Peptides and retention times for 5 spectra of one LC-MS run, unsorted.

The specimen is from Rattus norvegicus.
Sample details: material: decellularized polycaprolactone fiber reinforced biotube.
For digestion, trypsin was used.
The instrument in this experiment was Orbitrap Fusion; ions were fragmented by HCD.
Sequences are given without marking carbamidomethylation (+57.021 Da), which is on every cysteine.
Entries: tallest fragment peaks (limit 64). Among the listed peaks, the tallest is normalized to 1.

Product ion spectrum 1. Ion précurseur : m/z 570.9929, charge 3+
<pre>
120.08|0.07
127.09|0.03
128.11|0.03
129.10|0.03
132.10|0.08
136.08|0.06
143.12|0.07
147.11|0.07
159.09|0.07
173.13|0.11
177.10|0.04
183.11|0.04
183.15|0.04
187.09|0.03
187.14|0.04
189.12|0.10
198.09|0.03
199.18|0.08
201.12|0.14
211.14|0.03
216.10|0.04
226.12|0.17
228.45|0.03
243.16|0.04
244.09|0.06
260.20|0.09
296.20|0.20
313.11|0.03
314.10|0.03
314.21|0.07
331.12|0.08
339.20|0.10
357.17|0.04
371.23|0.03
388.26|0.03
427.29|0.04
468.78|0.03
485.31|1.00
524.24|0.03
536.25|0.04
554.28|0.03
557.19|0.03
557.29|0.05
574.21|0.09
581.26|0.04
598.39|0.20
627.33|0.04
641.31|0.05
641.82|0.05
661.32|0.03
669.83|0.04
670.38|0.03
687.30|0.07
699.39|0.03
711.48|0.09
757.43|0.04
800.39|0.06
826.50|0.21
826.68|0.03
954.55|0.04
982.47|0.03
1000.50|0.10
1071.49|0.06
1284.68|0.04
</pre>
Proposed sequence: VTILN[Deamidated]GASQDLIPQLK [good]
Identified fragments:
<pre>
120.08|0.07 (unknown)
127.09|0.03 (unknown)
128.11|0.03 (unknown)
129.10|0.03 (y1-H2O)
132.10|0.08 (unknown)
136.08|0.06 (unknown)
143.12|0.07 (unknown)
147.11|0.07 (y1)
159.09|0.07 (unknown)
173.13|0.11 (a2)
177.10|0.04 (unknown)
183.11|0.04 (b2-H2O)
183.15|0.04 (internal-IP-CO)
187.09|0.03 (unknown)
187.14|0.04 (unknown)
189.12|0.10 (unknown)
198.09|0.03 (internal-SQ-H2O)
199.18|0.08 (unknown)
201.12|0.14 (b2)
211.14|0.03 (internal-IP)
216.10|0.04 (internal-SQ)
226.12|0.17 (internal-PQ)
228.45|0.03 (unknown)
243.16|0.04 (y4++)
244.09|0.06 (internal-QD)
260.20|0.09 (y2)
296.20|0.20 (b3-H2O)
313.11|0.03 (internal-SQD-H2O)
314.10|0.03 (unknown)
314.21|0.07 (b3)
331.12|0.08 (internal-SQD)
339.20|0.10 (internal-IPQ)
357.17|0.04 (internal-QDL)
371.23|0.03 (y3-NH3)
388.26|0.03 (y3)
427.29|0.04 (b4)
468.78|0.03 (y8-H2O++)
485.31|1.00 (y4)
524.24|0.03 (unknown)
536.25|0.04 (unknown)
554.28|0.03 (unknown)
557.19|0.03 (unknown)
557.29|0.05 (unknown)
574.21|0.09 (unknown)
581.26|0.04 (unknown)
598.39|0.20 (y5)
627.33|0.04 (unknown)
641.31|0.05 (unknown)
641.82|0.05 (unknown)
661.32|0.03 (unknown)
669.83|0.04 (unknown)
670.38|0.03 (b7)
687.30|0.07 (unknown)
699.39|0.03 (y13++)
711.48|0.09 (y6)
757.43|0.04 (unknown)
800.39|0.06 (unknown)
826.50|0.21 (y7)
826.68|0.03 (unknown)
954.55|0.04 (y8)
982.47|0.03 (b10-H2O)
1000.50|0.10 (b10)
1071.49|0.06 (unknown)
1284.68|0.04 (y12)
</pre>
RT: 79.9 min

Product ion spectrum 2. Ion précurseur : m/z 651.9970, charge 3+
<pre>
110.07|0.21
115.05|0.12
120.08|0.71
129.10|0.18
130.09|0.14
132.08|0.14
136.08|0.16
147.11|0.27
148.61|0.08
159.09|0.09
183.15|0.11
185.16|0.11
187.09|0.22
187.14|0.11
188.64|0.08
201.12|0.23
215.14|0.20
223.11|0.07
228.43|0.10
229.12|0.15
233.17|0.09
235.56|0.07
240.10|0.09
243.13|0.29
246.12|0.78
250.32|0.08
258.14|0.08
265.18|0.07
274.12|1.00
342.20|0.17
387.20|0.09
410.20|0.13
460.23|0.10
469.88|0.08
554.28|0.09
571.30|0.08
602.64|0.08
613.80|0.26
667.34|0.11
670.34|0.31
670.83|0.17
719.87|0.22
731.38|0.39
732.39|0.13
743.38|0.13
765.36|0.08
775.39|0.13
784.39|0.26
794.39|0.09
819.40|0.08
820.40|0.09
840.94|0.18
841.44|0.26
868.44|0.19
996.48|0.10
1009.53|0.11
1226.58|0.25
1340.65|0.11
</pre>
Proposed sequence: SWIEVITEQHPDMLQK [firm]
Identified fragments:
<pre>
110.07|0.21 (imm H)
115.05|0.12 (unknown)
120.08|0.71 (unknown)
129.10|0.18 (y1-H2O)
130.09|0.14 (y1-NH3)
132.08|0.14 (unknown)
136.08|0.16 (unknown)
147.11|0.27 (y1)
148.61|0.08 (unknown)
159.09|0.09 (imm W)
183.15|0.11 (unknown)
185.16|0.11 (unknown)
187.09|0.22 (unknown)
187.14|0.11 (internal-IT-CO)
188.64|0.08 (unknown)
201.12|0.23 (internal-EV-CO)
215.14|0.20 (internal-IT)
223.11|0.07 (unknown)
228.43|0.10 (unknown)
229.12|0.15 (internal-EV)
233.17|0.09 (unknown)
235.56|0.07 (unknown)
240.10|0.09 (unknown)
243.13|0.29 (internal-IE)
246.12|0.78 (a2)
250.32|0.08 (unknown)
258.14|0.08 (y2-NH3)
265.18|0.07 (unknown)
274.12|1.00 (b2)
342.20|0.17 (internal-IEV)
387.20|0.09 (b3)
410.20|0.13 (unknown)
460.23|0.10 (unknown)
469.88|0.08 (unknown)
554.28|0.09 (unknown)
571.30|0.08 (unknown)
602.64|0.08 (unknown)
613.80|0.26 (y10++)
667.34|0.11 (unknown)
670.34|0.31 (y11++)
670.83|0.17 (unknown)
719.87|0.22 (y12++)
731.38|0.39 (y6)
732.39|0.13 (unknown)
743.38|0.13 (unknown)
765.36|0.08 (unknown)
775.39|0.13 (y13-H2O++)
784.39|0.26 (y13++)
794.39|0.09 (unknown)
819.40|0.08 (unknown)
820.40|0.09 (unknown)
840.94|0.18 (y14++)
841.44|0.26 (y14++ M+1)
868.44|0.19 (y7)
996.48|0.10 (y8)
1009.53|0.11 (unknown)
1226.58|0.25 (y10)
1340.65|0.11 (unknown)
</pre>
RT: 77.0 min

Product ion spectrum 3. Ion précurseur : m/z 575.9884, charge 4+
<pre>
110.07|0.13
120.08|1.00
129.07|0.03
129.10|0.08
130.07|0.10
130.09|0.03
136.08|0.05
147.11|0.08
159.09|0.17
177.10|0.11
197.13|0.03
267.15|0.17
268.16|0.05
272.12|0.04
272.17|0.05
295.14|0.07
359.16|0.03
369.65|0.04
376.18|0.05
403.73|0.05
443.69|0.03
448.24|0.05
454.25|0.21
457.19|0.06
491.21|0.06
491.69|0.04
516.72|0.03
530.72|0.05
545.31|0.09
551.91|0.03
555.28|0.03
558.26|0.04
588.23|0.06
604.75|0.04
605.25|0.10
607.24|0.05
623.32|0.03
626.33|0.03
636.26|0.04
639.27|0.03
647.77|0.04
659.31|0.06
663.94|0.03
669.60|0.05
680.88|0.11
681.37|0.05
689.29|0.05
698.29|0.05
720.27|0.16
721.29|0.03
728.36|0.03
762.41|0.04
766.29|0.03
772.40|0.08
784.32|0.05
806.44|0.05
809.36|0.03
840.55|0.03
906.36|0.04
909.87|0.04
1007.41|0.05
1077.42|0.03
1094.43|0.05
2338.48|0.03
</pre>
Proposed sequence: FFTSHN[Deamidated]GMHFSTWDNDNDK [good]
Identified fragments:
<pre>
110.07|0.13 (imm H)
120.08|1.00 (imm F)
129.07|0.03 (unknown)
129.10|0.08 (y1-H2O)
130.07|0.10 (unknown)
130.09|0.03 (y1-NH3)
136.08|0.05 (unknown)
147.11|0.08 (y1)
159.09|0.17 (imm W)
177.10|0.11 (unknown)
197.13|0.03 (unknown)
267.15|0.17 (a2)
268.16|0.05 (unknown)
272.12|0.04 (unknown)
272.17|0.05 (unknown)
295.14|0.07 (b2)
359.16|0.03 (y3-NH3)
369.65|0.04 (unknown)
376.18|0.05 (y3)
403.73|0.05 (unknown)
443.69|0.03 (unknown)
448.24|0.05 (unknown)
454.25|0.21 (unknown)
457.19|0.06 (unknown)
491.21|0.06 (y4)
491.69|0.04 (unknown)
516.72|0.03 (unknown)
530.72|0.05 (b9++)
545.31|0.09 (unknown)
551.91|0.03 (unknown)
555.28|0.03 (unknown)
558.26|0.04 (unknown)
588.23|0.06 (y5-NH3)
604.75|0.04 (unknown)
605.25|0.10 (y5)
607.24|0.05 (unknown)
623.32|0.03 (unknown)
626.33|0.03 (unknown)
636.26|0.04 (unknown)
639.27|0.03 (b11-NH3++)
647.77|0.04 (b11++)
659.31|0.06 (unknown)
663.94|0.03 (unknown)
669.60|0.05 (y17+++)
680.88|0.11 (unknown)
681.37|0.05 (unknown)
689.29|0.05 (b12-H2O++)
698.29|0.05 (b12++)
720.27|0.16 (y6)
721.29|0.03 (unknown)
728.36|0.03 (unknown)
762.41|0.04 (unknown)
766.29|0.03 (unknown)
772.40|0.08 (unknown)
784.32|0.05 (unknown)
806.44|0.05 (unknown)
809.36|0.03 (unknown)
840.55|0.03 (unknown)
906.36|0.04 (y7)
909.87|0.04 (y15++)
1007.41|0.05 (y8)
1077.42|0.03 (y18++)
1094.43|0.05 (y9)
2338.48|0.03 (unknown)
</pre>
RT: 53.5 min

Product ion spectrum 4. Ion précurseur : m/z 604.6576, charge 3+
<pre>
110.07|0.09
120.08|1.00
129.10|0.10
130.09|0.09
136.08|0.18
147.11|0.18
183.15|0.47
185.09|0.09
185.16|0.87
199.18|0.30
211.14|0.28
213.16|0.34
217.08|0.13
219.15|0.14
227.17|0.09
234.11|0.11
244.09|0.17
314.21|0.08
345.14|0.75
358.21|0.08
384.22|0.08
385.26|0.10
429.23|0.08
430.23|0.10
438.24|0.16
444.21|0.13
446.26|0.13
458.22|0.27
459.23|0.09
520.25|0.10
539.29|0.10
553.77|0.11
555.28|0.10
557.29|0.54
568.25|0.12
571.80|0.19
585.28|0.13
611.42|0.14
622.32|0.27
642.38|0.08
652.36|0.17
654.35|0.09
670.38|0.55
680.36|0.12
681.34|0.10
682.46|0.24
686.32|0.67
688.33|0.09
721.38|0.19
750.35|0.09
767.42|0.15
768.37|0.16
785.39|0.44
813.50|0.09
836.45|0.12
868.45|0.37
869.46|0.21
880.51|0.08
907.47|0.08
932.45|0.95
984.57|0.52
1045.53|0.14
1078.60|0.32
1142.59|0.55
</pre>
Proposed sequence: VITDQIPIFVTM[Oxidation]YQK [firm]
Identified fragments:
<pre>
110.07|0.09 (unknown)
120.08|1.00 (imm F)
129.10|0.10 (y1-H2O)
130.09|0.09 (y1-NH3)
136.08|0.18 (imm Y)
147.11|0.18 (y1)
183.15|0.47 (internal-IP-CO)
185.09|0.09 (unknown)
185.16|0.87 (a2)
199.18|0.30 (unknown)
211.14|0.28 (internal-IP)
213.16|0.34 (b2)
217.08|0.13 (internal-TD)
219.15|0.14 (unknown)
227.17|0.09 (unknown)
234.11|0.11 (unknown)
244.09|0.17 (internal-DQ)
314.21|0.08 (b3)
345.14|0.75 (internal-TDQ)
358.21|0.08 (internal-PIF)
384.22|0.08 (unknown)
385.26|0.10 (unknown)
429.23|0.08 (b4)
430.23|0.10 (unknown)
438.24|0.16 (y3)
444.21|0.13 (unknown)
446.26|0.13 (unknown)
458.22|0.27 (y7-NH3++)
459.23|0.09 (unknown)
520.25|0.10 (unknown)
539.29|0.10 (b5-H2O)
553.77|0.11 (unknown)
555.28|0.10 (unknown)
557.29|0.54 (b5)
568.25|0.12 (unknown)
571.80|0.19 (y9++)
585.28|0.13 (y4)
611.42|0.14 (unknown)
622.32|0.27 (y5-CH4SO)
642.38|0.08 (a6)
652.36|0.17 (b6-H2O)
654.35|0.09 (unknown)
670.38|0.55 (b6)
680.36|0.12 (unknown)
681.34|0.10 (unknown)
682.46|0.24 (unknown)
686.32|0.67 (y5)
688.33|0.09 (unknown)
721.38|0.19 (unknown)
750.35|0.09 (unknown)
767.42|0.15 (b7)
768.37|0.16 (unknown)
785.39|0.44 (y6)
813.50|0.09 (unknown)
836.45|0.12 (unknown)
868.45|0.37 (y7-CH4SO)
869.46|0.21 (unknown)
880.51|0.08 (b8)
907.47|0.08 (unknown)
932.45|0.95 (y7)
984.57|0.52 (unknown)
1045.53|0.14 (y8)
1078.60|0.32 (unknown)
1142.59|0.55 (y9)
</pre>
RT: 81.3 min

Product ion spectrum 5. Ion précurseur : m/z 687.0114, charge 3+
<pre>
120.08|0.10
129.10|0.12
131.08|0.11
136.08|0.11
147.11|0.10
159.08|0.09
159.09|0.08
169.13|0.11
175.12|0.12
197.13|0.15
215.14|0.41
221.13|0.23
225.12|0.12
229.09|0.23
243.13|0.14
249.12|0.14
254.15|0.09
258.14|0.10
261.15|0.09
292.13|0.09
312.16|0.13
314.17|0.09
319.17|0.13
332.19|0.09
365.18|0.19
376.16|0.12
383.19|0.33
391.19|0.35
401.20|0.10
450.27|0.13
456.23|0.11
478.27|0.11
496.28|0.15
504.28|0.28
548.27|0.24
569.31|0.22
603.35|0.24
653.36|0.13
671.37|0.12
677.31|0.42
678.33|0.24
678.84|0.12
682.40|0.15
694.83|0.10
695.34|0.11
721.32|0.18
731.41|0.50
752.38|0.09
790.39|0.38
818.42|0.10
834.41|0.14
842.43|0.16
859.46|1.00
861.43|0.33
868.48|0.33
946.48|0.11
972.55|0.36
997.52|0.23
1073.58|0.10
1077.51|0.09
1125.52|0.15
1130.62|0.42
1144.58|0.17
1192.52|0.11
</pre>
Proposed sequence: ASVAQLTPVDSEALESEANK [firm]
Identified fragments:
<pre>
120.08|0.10 (unknown)
129.10|0.12 (y1-H2O)
131.08|0.11 (y2++)
136.08|0.11 (unknown)
147.11|0.10 (y1)
159.08|0.09 (b2)
159.09|0.08 (unknown)
169.13|0.11 (unknown)
175.12|0.12 (unknown)
197.13|0.15 (unknown)
215.14|0.41 (unknown)
221.13|0.23 (unknown)
225.12|0.12 (unknown)
229.09|0.23 (unknown)
243.13|0.14 (unknown)
249.12|0.14 (unknown)
254.15|0.09 (unknown)
258.14|0.10 (b3)
261.15|0.09 (y2)
292.13|0.09 (unknown)
312.16|0.13 (internal-PVD)
314.17|0.09 (internal-EAL)
319.17|0.13 (unknown)
332.19|0.09 (y3)
365.18|0.19 (unknown)
376.16|0.12 (unknown)
383.19|0.33 (unknown)
391.19|0.35 (unknown)
401.20|0.10 (internal-SEAL)
450.27|0.13 (unknown)
456.23|0.11 (unknown)
478.27|0.11 (unknown)
496.28|0.15 (unknown)
504.28|0.28 (unknown)
548.27|0.24 (y5)
569.31|0.22 (unknown)
603.35|0.24 (unknown)
653.36|0.13 (b7-H2O)
671.37|0.12 (b7)
677.31|0.42 (y6)
678.33|0.24 (unknown)
678.84|0.12 (unknown)
682.40|0.15 (unknown)
694.83|0.10 (y13++)
695.34|0.11 (y13++ M+1)
721.32|0.18 (unknown)
731.41|0.50 (unknown)
752.38|0.09 (unknown)
790.39|0.38 (y7)
818.42|0.10 (unknown)
834.41|0.14 (unknown)
842.43|0.16 (unknown)
859.46|1.00 (unknown)
861.43|0.33 (y8)
868.48|0.33 (unknown)
946.48|0.11 (unknown)
972.55|0.36 (unknown)
997.52|0.23 (unknown)
1073.58|0.10 (unknown)
1077.51|0.09 (y10)
1125.52|0.15 (unknown)
1130.62|0.42 (unknown)
1144.58|0.17 (unknown)
1192.52|0.11 (y11)
</pre>
RT: 56.7 min